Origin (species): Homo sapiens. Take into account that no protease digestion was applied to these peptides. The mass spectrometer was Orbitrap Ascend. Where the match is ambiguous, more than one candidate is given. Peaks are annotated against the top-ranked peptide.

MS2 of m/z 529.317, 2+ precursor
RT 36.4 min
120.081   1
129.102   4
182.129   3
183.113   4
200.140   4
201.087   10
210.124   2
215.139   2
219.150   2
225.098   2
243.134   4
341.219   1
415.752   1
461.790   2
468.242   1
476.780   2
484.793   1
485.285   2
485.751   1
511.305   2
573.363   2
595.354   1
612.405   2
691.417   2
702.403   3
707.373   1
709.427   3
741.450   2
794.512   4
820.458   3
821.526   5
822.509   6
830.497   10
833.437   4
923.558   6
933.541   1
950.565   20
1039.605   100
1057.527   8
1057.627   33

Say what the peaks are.
  573.36 y5
  702.40 y6
  830.50 y7
  415.75 y7++
  484.79 b8++
  201.09 y2-H2O
  210.12 b2-H2O
  468.24 b4-NH3
  595.35 b5-H2O
  709.43 b6-NH3
  821.53 b7-H2O
  822.51 b7-NH3
  950.57 b8-H2O
  200.14 a2
  1057.63 p

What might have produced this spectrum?
QVKEKILEA
Confidence: confident, 99%

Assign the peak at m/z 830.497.
For m/z 830.497, the assignment is y7: the last 7 residues (KEKILEA), charge 1+.

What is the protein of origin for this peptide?
Plexin-D1 (PLXND1, Q9Y4D7), residues 1582 to 1590.

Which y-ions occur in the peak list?
y5, y6 and y7.